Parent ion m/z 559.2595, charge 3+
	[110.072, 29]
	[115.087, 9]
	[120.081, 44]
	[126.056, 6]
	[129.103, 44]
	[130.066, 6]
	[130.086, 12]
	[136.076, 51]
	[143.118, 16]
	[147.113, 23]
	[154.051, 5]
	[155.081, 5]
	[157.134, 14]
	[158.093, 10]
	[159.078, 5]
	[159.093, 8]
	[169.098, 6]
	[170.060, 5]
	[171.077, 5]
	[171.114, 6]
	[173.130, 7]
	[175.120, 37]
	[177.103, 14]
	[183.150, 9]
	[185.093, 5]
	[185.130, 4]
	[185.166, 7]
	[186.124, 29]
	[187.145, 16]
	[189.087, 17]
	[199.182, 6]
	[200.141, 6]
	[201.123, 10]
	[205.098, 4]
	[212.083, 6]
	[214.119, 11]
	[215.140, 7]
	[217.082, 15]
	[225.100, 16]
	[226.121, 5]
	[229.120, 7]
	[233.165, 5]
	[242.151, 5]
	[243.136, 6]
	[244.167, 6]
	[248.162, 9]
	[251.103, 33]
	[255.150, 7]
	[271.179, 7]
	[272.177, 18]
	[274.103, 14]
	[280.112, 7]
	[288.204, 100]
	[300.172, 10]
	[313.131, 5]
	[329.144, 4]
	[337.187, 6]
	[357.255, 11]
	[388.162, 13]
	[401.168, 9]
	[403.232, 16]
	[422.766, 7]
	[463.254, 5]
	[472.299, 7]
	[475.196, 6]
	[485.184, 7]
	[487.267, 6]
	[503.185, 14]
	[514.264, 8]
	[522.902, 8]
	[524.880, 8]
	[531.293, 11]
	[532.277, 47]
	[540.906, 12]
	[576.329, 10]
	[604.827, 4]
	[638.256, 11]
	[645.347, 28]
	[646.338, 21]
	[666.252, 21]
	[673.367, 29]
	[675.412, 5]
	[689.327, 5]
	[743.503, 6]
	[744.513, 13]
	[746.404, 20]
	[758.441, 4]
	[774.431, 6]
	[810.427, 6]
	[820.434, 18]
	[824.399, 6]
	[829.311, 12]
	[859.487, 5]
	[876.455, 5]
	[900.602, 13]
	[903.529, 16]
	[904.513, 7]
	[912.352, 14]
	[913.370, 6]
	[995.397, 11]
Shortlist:
* DYSHYYTTIQ[+0.9840]DLR, 99%
Mods: deamidation on Q10; Elemental formula: C75H106N18O26; Theoretical neutral mass: 1674.7526 Da; Matched intensity: 38%; Bonds covered: 9 of 12; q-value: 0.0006; Species: Homo sapiens
Fragment ions: 110.072: imm(H), 136.076: imm(Y), 158.093: y1-NH3, 175.120: y1, 251.103: a2, 271.179: y2-NH3, 288.204: y2, 388.162: int. YSH, 403.232: y3, 475.196: a4, 485.184: b4-H2O, 503.185: b4, 514.264: y4-H2O, 532.277: y4, 638.256: a5, 645.347: y5, 666.252: b5, 746.404: y6, 829.311: b6, 912.352: b7-H2O

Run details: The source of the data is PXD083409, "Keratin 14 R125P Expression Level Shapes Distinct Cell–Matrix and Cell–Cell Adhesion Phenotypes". The material is from Homo sapiens. Experimental condition: material: integrin adhesion complexes from keratinocytes; time: 72 h culture; extract: DTBP-crosslinked integrin adhesion complex isolation, in-gel trypsin digestion. Peptides were produced with trypsin as the protease. What were the spectra measured on? Q Exactive HF.